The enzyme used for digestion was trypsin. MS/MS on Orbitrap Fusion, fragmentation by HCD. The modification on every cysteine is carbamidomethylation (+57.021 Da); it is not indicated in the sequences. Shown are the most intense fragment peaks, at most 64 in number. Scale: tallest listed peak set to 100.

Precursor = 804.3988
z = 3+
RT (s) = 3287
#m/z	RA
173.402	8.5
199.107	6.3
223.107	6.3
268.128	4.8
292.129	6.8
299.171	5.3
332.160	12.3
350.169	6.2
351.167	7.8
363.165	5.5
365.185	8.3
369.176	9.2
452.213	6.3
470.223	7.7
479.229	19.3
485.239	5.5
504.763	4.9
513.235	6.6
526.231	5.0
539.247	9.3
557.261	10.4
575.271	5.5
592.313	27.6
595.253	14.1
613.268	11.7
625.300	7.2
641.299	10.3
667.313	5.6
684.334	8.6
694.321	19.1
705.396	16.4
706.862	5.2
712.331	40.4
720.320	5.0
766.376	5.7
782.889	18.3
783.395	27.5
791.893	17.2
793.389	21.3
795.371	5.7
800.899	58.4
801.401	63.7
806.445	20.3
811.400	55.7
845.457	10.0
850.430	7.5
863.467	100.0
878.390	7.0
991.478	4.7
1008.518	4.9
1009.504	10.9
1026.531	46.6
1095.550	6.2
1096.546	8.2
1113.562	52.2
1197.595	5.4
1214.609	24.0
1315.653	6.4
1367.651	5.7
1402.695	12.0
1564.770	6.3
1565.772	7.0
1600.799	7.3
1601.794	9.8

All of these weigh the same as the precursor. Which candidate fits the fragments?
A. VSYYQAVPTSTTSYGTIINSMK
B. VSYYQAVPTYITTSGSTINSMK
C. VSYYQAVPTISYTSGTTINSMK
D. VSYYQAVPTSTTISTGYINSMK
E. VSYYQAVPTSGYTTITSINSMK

A - VSYYQAVPTSTTSYGTIINSMK. Match counts for b and y ions: 20 for A, 13 for B, 13 for C, 18 for D and 16 for E.

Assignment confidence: 0.99
Assigned peaks: 199.107 -> internal-PT, 292.129 -> internal-YQ, 299.171 -> internal-QAV, 332.160 -> b3-H2O+, 350.169 -> b3+, 363.165 -> internal-YQA, 365.185 -> y3+, 479.229 -> y4+, 485.239 -> a4+, 504.763 -> y9-H2O++, 513.235 -> b4+, 526.231 -> internal-YYQA, 575.271 -> internal-PTSTTS, 592.313 -> y5+, 641.299 -> b5+, 684.334 -> a6+, 694.321 -> b6-H2O+, 705.396 -> y6+, 712.331 -> b6+, 791.893 -> y15-H2O++, 793.389 -> b7-H2O+, 800.899 -> y15++, 801.401 -> y15++ isotope, 806.445 -> y7+, 811.400 -> b7+, 845.457 -> y8-H2O+, 850.430 -> y16++, 863.467 -> y8+, 1008.518 -> y9-H2O+, 1009.504 -> b9+, 1026.531 -> y9+, 1095.550 -> y10-H2O+, 1096.546 -> y10-H2O+ isotope, 1113.562 -> y10+, 1214.609 -> y11+, 1315.653 -> y12+, 1367.651 -> b13-H2O+, 1402.695 -> y13+, 1600.799 -> y15+, 1601.794 -> y15+ isotope